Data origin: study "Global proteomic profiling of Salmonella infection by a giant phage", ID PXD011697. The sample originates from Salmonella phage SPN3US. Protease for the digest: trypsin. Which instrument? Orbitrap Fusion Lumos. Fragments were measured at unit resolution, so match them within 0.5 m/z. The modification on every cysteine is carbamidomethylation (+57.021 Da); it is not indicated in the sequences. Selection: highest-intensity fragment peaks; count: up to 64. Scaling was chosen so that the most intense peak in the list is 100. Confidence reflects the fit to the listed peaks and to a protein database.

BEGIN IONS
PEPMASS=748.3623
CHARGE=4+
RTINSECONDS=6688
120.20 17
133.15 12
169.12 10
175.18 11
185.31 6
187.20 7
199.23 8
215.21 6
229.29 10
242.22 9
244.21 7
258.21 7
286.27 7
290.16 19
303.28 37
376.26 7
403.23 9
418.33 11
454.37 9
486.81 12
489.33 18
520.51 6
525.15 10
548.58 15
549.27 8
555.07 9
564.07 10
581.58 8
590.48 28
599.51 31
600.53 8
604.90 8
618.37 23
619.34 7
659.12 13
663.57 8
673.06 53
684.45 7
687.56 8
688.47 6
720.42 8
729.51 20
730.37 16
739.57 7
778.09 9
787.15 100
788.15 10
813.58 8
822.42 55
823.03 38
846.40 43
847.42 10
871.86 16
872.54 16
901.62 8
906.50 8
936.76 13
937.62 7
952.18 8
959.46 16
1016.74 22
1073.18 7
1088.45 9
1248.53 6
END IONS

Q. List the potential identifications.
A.
- RVPTPHTSYSAFLDAVCELVEEADQR - 99%

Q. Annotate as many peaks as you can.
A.
120.20 F immonium
175.18 y1
286.27 y2-17
303.28 y2
418.33 y3
454.37 b4
486.81 b13^3
489.33 y4
520.51 b9^2
525.15 b14^3
564.07 b10^2
599.51 b11^2
618.37 y5
619.34 y5 isotope
673.06 b12^2
688.47 b6
720.42 b13-18^2
729.51 b13^2
778.09 b14-18^2
787.15 b14^2
813.58 b15-18^2
822.42 b15^2
846.40 y7
847.42 y7 isotope
871.86 b16^2
952.18 b17^2
959.46 y8
1016.74 b18^2
1073.18 b19^2
1088.45 y9
1248.53 y10

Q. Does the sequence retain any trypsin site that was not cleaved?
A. 1 missed, following R1.